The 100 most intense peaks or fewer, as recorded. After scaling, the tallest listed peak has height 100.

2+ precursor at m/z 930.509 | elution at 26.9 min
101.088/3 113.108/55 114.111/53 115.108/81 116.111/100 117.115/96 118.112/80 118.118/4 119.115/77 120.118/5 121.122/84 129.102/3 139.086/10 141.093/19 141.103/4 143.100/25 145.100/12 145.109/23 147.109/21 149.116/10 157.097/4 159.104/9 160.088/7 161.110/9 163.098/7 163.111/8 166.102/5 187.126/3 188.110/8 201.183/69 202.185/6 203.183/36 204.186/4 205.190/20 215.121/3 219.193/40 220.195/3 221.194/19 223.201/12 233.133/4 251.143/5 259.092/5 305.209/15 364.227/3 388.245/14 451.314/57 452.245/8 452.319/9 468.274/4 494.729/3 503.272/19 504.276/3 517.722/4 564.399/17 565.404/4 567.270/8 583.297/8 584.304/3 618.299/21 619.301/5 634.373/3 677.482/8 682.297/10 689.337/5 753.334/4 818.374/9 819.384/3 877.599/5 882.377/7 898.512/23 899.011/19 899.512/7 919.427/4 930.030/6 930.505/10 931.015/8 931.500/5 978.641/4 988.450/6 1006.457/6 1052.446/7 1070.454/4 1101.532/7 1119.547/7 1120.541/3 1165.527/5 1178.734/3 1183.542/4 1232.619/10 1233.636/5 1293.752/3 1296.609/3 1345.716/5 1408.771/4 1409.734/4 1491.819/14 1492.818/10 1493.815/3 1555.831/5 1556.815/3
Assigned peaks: 451.314 is y1, 564.399 is y2, 677.482 is y3, 877.599 is y5, 978.641 is y6, 1178.734 is y8, 1293.752 is y9, 1408.771 is y10, 452.245 is b1, 567.270 is b2, 682.297 is b3, 753.334 is b4, 882.377 is b5, 1070.454 is b7, 1183.542 is b8, 1296.609 is b9, 503.272 is b2-CH4SO, 618.299 is b3-CH4SO, 689.337 is b4-CH4SO, 818.374 is b5-CH4SO, 919.427 is b6-CH4SO, 1006.457 is b7-CH4SO, 1052.446 is b7-H2O, 1119.547 is b8-CH4SO, 1165.527 is b8-H2O, 1232.619 is b9-CH4SO, 898.512 is precursor-CH4SO^2, 930.505 is precursor^2, 305.209 is intact tag, 113.108 is reporter ion, 114.111 is reporter ion, 115.108 is reporter ion, 116.111 is reporter ion, 117.115 is reporter ion, 118.112 is reporter ion, 118.118 is reporter ion, 119.115 is reporter ion, 120.118 is reporter ion, 121.122 is reporter ion, 452.319 is y1+i, 504.276 is b2-CH4SO+i, 565.404 is y2+i, 619.301 is b3-CH4SO+i, 819.384 is b5-CH4SO+i, 899.011 is precursor-CH4SO^2+i, 899.512 is precursor-CH4SO^2+2i, 1120.541 is b8-CH4SO+i
First choice: [iTRAQ8plex]-M[Oxidation]DDAQ[Deamidated]TSLLLK[iTRAQ8plex] (confident)
Molecular formula: C66[13C]14H138N18[15N]2O27S
Share of listed intensity explained: 64%
Bond coverage: 10 of 10
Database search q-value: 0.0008
From protein: YlqD protein (MAE_58860, B0JJ00)
Location: 1-11

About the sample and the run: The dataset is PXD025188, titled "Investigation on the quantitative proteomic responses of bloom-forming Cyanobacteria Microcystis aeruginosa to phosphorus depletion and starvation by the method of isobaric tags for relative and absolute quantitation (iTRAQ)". Source organism: Microcystis aeruginosa. Sample details: strain: FACHB-905; material: cells; medium: BG-11 with varied phosphorus; time: 7 days; mixed conditions: phosphorus 5.4 mg/L (2 replicates), 0.054 mg/L (3 replicates), 0 mg/L (3 replicates); fraction: SCX fraction 5. Digested with trypsin. Note that the data were acquired on Q Exactive HF with HCD fragmentation.